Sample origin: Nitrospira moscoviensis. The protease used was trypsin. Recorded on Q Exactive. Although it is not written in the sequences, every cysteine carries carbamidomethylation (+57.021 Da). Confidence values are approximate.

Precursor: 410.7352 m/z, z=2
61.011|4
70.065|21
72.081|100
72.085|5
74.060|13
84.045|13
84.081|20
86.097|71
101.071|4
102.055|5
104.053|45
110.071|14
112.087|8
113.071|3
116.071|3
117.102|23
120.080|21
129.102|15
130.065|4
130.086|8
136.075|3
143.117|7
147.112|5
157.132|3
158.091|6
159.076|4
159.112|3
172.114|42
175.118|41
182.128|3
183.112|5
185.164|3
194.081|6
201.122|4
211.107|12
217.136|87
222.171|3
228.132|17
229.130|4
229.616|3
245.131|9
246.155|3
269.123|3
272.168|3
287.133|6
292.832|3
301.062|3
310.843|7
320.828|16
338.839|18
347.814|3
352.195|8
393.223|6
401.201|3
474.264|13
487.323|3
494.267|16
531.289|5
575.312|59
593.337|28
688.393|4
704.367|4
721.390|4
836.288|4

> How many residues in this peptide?
Residues: 7.

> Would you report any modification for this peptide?
The answer is no.

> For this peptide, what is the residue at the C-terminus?
Residue: arginine (R).

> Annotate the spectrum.
175.118 y1 +R | 246.155 y2 +A | 393.223 y3 +F | 494.267 y4 +T | 593.337 y5 +V | 721.390 y6 +Q | 228.132 b2 +VQ | 575.312 b5 +VTF | 158.091 y1-NH3 | 229.130 y2-NH3 | 704.367 y6-NH3 | 352.195 y6-H2O 2+ | 211.107 b2-NH3 | 72.081 imm(V) | 74.060 imm(T) | 84.045 imm(Q-NH3) | 101.071 imm(Q) | 112.087 imm(R-NH3) | 120.080 imm(F)

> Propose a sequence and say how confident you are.
VQVTFAR
Estimated confidence: 0.99